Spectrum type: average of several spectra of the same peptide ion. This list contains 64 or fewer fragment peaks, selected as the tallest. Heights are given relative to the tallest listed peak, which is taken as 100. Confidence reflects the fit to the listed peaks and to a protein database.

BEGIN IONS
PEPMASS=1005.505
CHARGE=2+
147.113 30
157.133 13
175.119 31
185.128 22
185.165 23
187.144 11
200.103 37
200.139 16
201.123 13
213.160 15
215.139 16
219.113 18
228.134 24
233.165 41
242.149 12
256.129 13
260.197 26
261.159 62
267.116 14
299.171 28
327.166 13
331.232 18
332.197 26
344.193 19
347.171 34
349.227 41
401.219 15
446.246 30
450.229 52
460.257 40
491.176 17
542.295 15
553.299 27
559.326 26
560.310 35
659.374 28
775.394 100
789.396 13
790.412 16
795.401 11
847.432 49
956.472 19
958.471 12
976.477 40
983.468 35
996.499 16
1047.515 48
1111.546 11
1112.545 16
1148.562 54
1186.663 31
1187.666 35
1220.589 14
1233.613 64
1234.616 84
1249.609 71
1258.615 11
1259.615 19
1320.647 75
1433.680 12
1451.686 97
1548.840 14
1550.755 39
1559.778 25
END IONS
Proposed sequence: LFAQVMATTAEGMVNDALK (99%)
Modifications: none | Monoisotopic mass: 2008.9962 Da | Explained intensity: 56% | Cleavages seen: 15 of 18 | Source protein: Fructose-6-phosphate aldolase 1 (fsaA, P78055) | Location: 56-74 | Stretches of unproven order: L1-F2, V14-D16
Marked peaks: 147.113 = y1, 157.133 = int(AL-CO), 185.128 = int(AL), 200.103 = int(AQ), 200.139 = int(QV-CO), 219.113 = int(FA), 228.134 = int(QV), 233.165 = a2, 260.197 = y2, 261.159 = b2, 299.171 = int(AQV), 331.232 = y3, 332.197 = b3, 347.171 = int(FAQ), 446.246 = int(FAQV), 460.257 = b4, 542.295 = b5-NH3, 559.326 = b5, 659.374 = y6, 790.412 = y7, 847.432 = y8, 958.471 = y9-H2O, 976.477 = y9, 996.499 = precursor-H2O^2, 1047.515 = y10, 1148.562 = y11, 1220.589 = b12, 1249.609 = y12, 1320.647 = y13, 1433.680 = b14-NH3, 1451.686 = y14, 1550.755 = y15

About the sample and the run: Organism: Escherichia coli. Tandem mass spectra were obtained by HCD.